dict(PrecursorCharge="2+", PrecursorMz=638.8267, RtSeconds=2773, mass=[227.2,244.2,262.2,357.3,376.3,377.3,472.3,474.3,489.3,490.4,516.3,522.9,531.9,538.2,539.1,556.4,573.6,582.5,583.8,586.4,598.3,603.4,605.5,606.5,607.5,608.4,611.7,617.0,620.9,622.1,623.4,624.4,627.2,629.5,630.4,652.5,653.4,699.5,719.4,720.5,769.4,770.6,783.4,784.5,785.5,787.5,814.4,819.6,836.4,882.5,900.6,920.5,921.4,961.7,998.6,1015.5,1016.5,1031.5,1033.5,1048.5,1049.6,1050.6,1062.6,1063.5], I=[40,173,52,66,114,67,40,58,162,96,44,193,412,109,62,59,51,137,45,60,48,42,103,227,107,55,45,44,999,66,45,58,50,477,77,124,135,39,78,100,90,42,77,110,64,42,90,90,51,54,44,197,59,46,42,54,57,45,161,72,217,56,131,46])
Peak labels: 227.2 -> y2-NH3, 244.2 -> y2, 357.3 -> y3, 472.3 -> y4, 522.9 -> y9-H2O++, 531.9 -> y9++, 582.5 -> y10++, 586.4 -> y5, 629.5 -> precursor-H2O++, 699.5 -> y6, 787.5 -> b7-H2O, 814.4 -> y7, 920.5 -> b8, 921.4 -> b8 iso1, 1015.5 -> b9-H2O, 1016.5 -> b9-NH3, 1033.5 -> b9, 1062.6 -> y9, 1063.5 -> y9 iso1
Peptide call: ITTM(ox)DLNDIPK 0.99
Elemental formula: C54H93N13O20S
Calculated mass: 1275.6381 Da
Matched intensity: 36%
Bond coverage: 8 of 10
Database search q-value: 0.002
From protein: Asparagine--tRNA ligase (asnC, A0AAX3H226)
Organism: Clostridioides difficile
Measured neutral mass: 1275.639 Da
Stretches of unproven order: T3-M4, P10-K11

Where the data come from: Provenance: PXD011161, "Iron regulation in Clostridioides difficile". Sample: Clostridioides difficile 050-P50-2011. The sample: material: cells (cytoplasmic proteome); genotype: wild type; treatment: high iron; dose: 15 µM iron; time: exponential growth phase; medium: Clostridium difficile minimal medium (CDMM). Digest: trypsin. Spectra from LTQ Orbitrap Elite, fragmentation method CID. Fragment tolerance: 0.5 m/z.